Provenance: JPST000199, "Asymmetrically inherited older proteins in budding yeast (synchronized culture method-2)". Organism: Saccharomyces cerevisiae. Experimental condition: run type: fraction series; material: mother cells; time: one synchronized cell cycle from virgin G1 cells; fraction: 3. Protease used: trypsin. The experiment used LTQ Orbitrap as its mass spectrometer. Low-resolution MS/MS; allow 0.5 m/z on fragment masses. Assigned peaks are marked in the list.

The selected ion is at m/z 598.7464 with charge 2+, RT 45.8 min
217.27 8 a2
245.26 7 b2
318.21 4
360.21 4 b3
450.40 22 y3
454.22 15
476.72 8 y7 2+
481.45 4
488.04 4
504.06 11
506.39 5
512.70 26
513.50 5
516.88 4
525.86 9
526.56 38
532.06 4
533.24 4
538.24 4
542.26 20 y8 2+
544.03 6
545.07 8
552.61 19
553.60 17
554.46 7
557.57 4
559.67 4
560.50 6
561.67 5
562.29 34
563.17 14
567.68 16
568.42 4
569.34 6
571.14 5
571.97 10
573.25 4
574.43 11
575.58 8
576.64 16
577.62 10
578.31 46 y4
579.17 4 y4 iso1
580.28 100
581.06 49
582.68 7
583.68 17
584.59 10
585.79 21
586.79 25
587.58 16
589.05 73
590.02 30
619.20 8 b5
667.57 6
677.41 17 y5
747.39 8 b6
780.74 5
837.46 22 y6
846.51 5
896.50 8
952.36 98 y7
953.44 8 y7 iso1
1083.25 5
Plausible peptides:
1. IMDC(cam)VQC(cam)DR (prob. 0.99)
Formula: C45H77N15O17S3; Mass error: -0.1 ppm; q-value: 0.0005; Taxon: Saccharomyces cerevisiae